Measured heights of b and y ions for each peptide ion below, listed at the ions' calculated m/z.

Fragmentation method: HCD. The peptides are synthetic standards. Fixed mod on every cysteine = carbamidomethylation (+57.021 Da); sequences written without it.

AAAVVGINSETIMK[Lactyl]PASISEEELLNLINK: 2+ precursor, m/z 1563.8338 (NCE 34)
peak 143.081 I=27.0 b2
peak 147.113 I=12.0 y1
peak 214.119 I=63.6 b3
peak 261.156 I=26.9 y2
peak 313.187 I=71.6 b4
peak 374.240 I=16.0 y3
peak 412.255 I=44.3 b5
peak 469.277 I=40.5 b6
peak 487.324 I=19.8 y4
peak 582.361 I=31.4 b7
peak 601.367 I=31.0 y5
peak 714.451 I=17.0 y6
peak 827.535 I=17.8 y7
peak 956.578 I=27.0 y8
peak 1150.570 I=17.3 b22++
peak 1214.663 I=19.7 y10
peak 1301.695 I=42.9 y11
peak 1669.901 I=100.0 y15

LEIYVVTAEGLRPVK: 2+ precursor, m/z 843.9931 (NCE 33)
peak 147.113 I=7.4 y1
peak 243.134 I=85.8 b2
peak 246.181 I=1.3 y2
peak 343.234 I=8.7 y3
peak 356.218 I=46.0 b3
peak 435.264 I=1.6 y8++
peak 485.788 I=1.3 y9++
peak 499.335 I=6.2 y4
peak 519.281 I=18.2 b4
peak 535.322 I=4.7 y10++
peak 584.856 I=2.8 y11++
peak 612.419 I=1.9 y5
peak 618.350 I=10.4 b5
peak 666.388 I=9.1 y12++
peak 669.441 I=28.5 y6
peak 717.418 I=2.0 b6
peak 722.930 I=6.8 y13++
peak 798.483 I=22.1 y7
peak 869.520 I=32.9 y8
peak 970.568 I=91.6 y9
peak 1069.636 I=100.0 y10
peak 1168.705 I=52.5 y11
peak 1331.768 I=41.7 y12
peak 1344.752 I=5.5 b12
peak 1444.852 I=8.8 y13

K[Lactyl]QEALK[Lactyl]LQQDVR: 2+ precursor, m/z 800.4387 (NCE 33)
peak 175.119 I=25.4 y1
peak 274.187 I=44.5 y2
peak 329.182 I=51.5 b2
peak 389.214 I=9.1 y3
peak 458.225 I=35.4 b3
peak 517.273 I=13.0 y4
peak 529.262 I=18.9 b4
peak 642.346 I=7.3 b5
peak 645.331 I=32.4 y5
peak 758.416 I=57.7 y6
peak 842.462 I=4.9 b6
peak 958.532 I=62.6 y7
peak 1071.616 I=47.2 y8
peak 1142.653 I=57.8 y9
peak 1271.695 I=100.0 y10
peak 1399.754 I=15.4 y11

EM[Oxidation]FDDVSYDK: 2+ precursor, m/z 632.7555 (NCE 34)
peak 147.113 I=95.2 y1
peak 262.140 I=83.6 y2
peak 277.085 I=23.1 b2
peak 425.203 I=36.7 y3
peak 512.235 I=100.0 y4
peak 611.304 I=41.4 y5
peak 726.330 I=39.8 y6
peak 841.357 I=61.0 y7
peak 988.426 I=90.2 y8

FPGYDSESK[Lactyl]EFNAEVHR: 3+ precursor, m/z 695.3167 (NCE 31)
peak 156.593 I=1.6 y2++
peak 175.119 I=65.5 y1
peak 206.127 I=7.8 y3++
peak 245.128 I=17.0 b2
peak 270.648 I=2.6 y4++
peak 302.150 I=11.2 b3
peak 306.167 I=16.7 y5++
peak 312.178 I=38.1 y2
peak 363.188 I=16.1 y6++
peak 411.246 I=49.4 y3
peak 436.722 I=18.6 y7++
peak 465.213 I=5.7 b4
peak 501.244 I=5.9 y8++
peak 540.289 I=48.7 y4
peak 580.240 I=7.4 b5
peak 601.302 I=9.0 y9++
peak 606.756 I=3.3 b10++
peak 611.326 I=87.5 y5
peak 644.818 I=8.3 y10++
peak 667.272 I=3.8 b6
peak 709.339 I=10.9 y11++
peak 725.369 I=100.0 y6
peak 737.312 I=14.4 b12++
peak 752.855 I=8.5 y12++
peak 772.831 I=13.0 b13++
peak 796.315 I=16.5 b7
peak 810.368 I=9.1 y13++
peak 872.437 I=87.6 y7
peak 891.900 I=8.7 y14++
peak 920.411 I=29.8 y15++
peak 955.416 I=1.0 b16++
peak 968.937 I=15.0 y16++
peak 1001.480 I=45.9 y8
peak 1083.463 I=12.0 b9
peak 1201.596 I=10.5 y9
peak 1212.505 I=30.1 b10
peak 1288.628 I=9.9 y10
peak 1359.574 I=1.3 b11
peak 1417.671 I=0.2 y11
peak 1473.617 I=1.7 b12
peak 1504.703 I=3.7 y12
peak 1619.730 I=3.4 y13
peak 1772.765 I=1.0 b15